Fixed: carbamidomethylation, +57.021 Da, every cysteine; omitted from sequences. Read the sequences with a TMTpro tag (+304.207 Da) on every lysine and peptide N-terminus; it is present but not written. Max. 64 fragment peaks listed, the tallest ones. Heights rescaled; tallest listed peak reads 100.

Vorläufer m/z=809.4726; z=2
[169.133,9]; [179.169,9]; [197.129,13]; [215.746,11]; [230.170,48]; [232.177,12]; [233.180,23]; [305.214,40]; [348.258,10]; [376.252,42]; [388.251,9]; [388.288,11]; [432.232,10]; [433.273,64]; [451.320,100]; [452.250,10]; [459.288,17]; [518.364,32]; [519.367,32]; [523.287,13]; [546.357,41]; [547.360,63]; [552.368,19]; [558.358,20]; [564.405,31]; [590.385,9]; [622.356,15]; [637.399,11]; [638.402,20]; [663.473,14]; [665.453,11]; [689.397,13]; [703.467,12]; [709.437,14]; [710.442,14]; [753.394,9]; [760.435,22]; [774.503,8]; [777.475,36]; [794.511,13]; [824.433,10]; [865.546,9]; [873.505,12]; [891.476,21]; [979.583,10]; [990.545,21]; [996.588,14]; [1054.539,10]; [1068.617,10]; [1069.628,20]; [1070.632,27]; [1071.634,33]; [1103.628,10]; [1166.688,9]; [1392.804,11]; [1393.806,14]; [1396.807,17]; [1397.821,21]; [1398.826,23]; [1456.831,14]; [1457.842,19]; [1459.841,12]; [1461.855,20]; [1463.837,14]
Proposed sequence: M(ox)AVMAMVIK - 0.99
Elemental formula: C59[13C]14H130N12[15N]4O17S3; Explained intensity: 40%; Cleavages seen: 8 of 8; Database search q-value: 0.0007; Protein match: 5'-deoxynucleotidase HDDC2 (HDDC2, Q7Z4H3); Position in protein: 53-61; Neutral mass: 1616.931 Da; Order not fixed by the main ion series: none
Fragment assignments:
intact tag	305.214
y(5)^2+	433.273
y(1)	451.320
b(1)	452.250
b(2)-CH4SO	459.288
b(2)	523.287
b(3)-CH4SO	558.358
y(2)	564.405
b(3)	622.356
y(3)	663.473
b(4)-CH4SO	689.397
b(4)	753.394
b(5)-CH4SO	760.435
precursor-CH4SO^2+	777.475
y(4)	794.511
b(5)	824.433
y(5)	865.546
b(6)-CH4SO	891.476
b(7)-CH4SO	990.545
y(6)	996.588
b(7)	1054.539
b(8)-CH4SO	1103.628
y(8)	1166.688
Looks chimeric with: AITIANQTNCPLYITK (3+), giving y(2) 552.368, b(3) 590.385, y(3) 665.453, b(4) 703.467, b(5) 774.503

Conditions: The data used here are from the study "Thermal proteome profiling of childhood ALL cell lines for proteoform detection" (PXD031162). Organism: Homo sapiens. Conditions of this sample: material: cells; health: childhood B cell precursor acute lymphoblastic leukemia; extract: soluble protein after heat treatment; fraction: 56. Protein cleavage by trypsin. Note that the data were acquired on Q Exactive HF with HCD fragmentation.